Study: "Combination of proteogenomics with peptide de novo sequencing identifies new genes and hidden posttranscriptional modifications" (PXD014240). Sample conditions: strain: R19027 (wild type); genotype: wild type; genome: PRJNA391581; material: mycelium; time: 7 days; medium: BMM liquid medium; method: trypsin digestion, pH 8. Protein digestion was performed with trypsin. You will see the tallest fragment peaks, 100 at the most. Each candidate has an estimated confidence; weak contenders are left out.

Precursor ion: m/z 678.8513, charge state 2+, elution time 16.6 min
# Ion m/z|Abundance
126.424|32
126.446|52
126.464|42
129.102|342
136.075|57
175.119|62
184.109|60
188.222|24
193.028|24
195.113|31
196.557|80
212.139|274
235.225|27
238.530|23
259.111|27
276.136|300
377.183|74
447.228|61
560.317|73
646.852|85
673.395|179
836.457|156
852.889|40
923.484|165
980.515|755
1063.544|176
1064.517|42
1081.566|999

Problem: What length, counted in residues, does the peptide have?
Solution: Residues: 12.

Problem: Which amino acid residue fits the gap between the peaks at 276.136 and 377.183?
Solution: The gap comes to 101.047. The residue that fits is threonine (T), residue mass 101.048.

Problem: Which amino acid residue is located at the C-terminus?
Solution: Arginine, i.e. R.

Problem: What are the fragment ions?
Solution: [(136.08, "imm(Y)"), (175.12, "y1"), (212.14, "b2-CH4SO"), (259.11, "b2-NH3"), (276.14, "b2"), (377.18, "b3"), (447.23, "y4"), (560.32, "y5"), (646.85, "prec-CH4SO++"), (673.40, "y6"), (836.46, "y7"), (923.48, "y8"), (980.52, "y9"), (1063.54, "y10-H2O"), (1064.52, "y10-NH3"), (1081.57, "y10")]

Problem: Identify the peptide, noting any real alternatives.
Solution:
1. M[+15.9949]KTGSYLINASR (secure)

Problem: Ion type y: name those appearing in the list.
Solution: y1, y4, y5, y6, y7, y8, y9 and y10.

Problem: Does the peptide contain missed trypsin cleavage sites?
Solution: The enzyme failed to cut after K2, giving a count of 1.

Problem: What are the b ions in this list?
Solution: b2 and b3.